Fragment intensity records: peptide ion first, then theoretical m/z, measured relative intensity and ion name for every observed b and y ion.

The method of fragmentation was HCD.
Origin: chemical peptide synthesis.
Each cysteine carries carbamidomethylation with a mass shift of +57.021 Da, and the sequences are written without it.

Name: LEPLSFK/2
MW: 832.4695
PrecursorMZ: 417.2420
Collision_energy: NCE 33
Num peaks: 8
147.11 220 y1
243.13 300 b2
294.18 260 y2
296.18 330 y5++
381.21 669 y3
494.30 290 y4
591.35 999 y5
720.39 40 y6

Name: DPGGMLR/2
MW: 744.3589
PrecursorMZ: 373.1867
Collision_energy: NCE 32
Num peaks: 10
175.12 160 y1
213.09 60 b2
270.11 20 b3
288.20 150 y2
315.67 200 y6++
419.24 60 y3
476.26 210 y4
533.29 999 y5
571.25 10 b6
630.34 40 y6

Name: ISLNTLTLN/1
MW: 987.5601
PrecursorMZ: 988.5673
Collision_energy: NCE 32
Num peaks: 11
133.06 122 y1
201.12 512 b2
246.14 390 y2
314.21 195 b3
347.19 219 y3
428.25 390 b4
460.28 146 y4
529.30 999 b5
642.38 317 b6
743.43 341 b7
856.51 146 b8

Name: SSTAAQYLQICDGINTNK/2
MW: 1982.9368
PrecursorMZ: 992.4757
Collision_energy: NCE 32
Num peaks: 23
147.11 200 y1
175.07 70 b2
261.16 340 y2
276.12 120 b3
347.16 250 b4
362.20 330 y3
418.19 360 b5
476.25 839 y4
546.25 210 b6
589.33 110 y5
646.35 739 y6
709.32 290 b7
761.38 360 y7
822.40 90 b8
921.41 999 y8
950.46 70 b9
1034.49 699 y9
1063.54 50 b10
1162.55 549 y10
1275.64 739 y11
1438.70 539 y12
1566.76 130 y13
1637.80 100 y14